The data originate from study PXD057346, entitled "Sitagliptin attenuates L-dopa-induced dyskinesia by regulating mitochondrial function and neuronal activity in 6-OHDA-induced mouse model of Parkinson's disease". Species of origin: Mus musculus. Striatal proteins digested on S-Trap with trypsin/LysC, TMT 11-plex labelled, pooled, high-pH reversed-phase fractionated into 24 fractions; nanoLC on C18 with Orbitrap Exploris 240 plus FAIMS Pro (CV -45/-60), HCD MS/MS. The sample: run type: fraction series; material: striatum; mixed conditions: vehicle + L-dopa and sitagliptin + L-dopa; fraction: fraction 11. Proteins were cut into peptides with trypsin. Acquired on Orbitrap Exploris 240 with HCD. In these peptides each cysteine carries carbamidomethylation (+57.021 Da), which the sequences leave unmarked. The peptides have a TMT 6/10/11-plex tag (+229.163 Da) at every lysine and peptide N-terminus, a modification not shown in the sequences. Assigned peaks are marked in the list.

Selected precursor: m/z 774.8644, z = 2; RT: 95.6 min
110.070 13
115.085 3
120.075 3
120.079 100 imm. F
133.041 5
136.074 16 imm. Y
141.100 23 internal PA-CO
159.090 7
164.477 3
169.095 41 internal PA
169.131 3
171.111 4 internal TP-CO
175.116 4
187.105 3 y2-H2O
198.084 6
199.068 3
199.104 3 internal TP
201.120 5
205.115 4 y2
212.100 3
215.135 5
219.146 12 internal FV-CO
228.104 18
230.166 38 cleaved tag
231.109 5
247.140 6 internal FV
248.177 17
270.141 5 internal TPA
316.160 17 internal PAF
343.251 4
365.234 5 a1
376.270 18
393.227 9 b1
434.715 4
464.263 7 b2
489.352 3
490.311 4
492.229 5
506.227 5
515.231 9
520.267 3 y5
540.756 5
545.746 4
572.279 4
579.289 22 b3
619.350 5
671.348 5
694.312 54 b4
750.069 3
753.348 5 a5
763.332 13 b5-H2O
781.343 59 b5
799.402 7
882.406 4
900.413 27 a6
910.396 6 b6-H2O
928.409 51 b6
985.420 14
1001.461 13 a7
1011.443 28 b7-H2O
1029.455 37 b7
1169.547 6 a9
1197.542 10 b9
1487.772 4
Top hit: YADDSFTPAFVS
Posterior probability: 0.99
Modifications: only the fixed ones
Monoisotopic mass: 1547.7347 Da
Mass error: -13.2 ppm
Share of listed intensity explained: 75%
Backbone bonds with an ion: 9 of 11
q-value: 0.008
Cleavage: one end was not made by the enzyme
Residues whose order the peaks leave open: P8-A9, V11-S12